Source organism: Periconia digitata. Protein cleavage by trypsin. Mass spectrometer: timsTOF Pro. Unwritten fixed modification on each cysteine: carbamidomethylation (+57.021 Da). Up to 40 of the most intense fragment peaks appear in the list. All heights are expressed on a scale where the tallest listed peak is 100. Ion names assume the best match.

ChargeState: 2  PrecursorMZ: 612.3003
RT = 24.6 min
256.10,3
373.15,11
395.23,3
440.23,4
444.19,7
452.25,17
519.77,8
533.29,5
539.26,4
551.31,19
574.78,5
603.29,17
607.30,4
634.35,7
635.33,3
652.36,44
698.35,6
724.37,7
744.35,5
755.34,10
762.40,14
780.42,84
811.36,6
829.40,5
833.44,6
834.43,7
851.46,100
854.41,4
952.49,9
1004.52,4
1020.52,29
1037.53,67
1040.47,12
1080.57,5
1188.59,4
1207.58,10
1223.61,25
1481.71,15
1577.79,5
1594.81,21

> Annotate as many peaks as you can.
395.23 [y3], 452.25 [y4], 551.31 [y5], 652.36 [y6], 780.42 [y7], 851.46 [y8], 1037.53 [y9], 373.15 [b3], 444.19 [b4], 634.35 [y6-H2O], 635.33 [y6-NH3], 762.40 [y7-H2O], 833.44 [y8-H2O], 834.43 [y8-NH3], 1020.52 [y9-NH3], 574.78 [y10-H2O++], 755.34 [b7-NH3], 811.36 [b8-H2O], 603.29 [prec-H2O++]

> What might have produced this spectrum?
1. GEWAQTVGTFK	firm

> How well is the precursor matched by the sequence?
By calculation the m/z is 612.3064, which means an error of -10.0 ppm.

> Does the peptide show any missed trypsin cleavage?
No missed sites.

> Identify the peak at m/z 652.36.
Ion y6 is the peak at m/z 652.36: the last 6 residues (TVGTFK), charge 1+.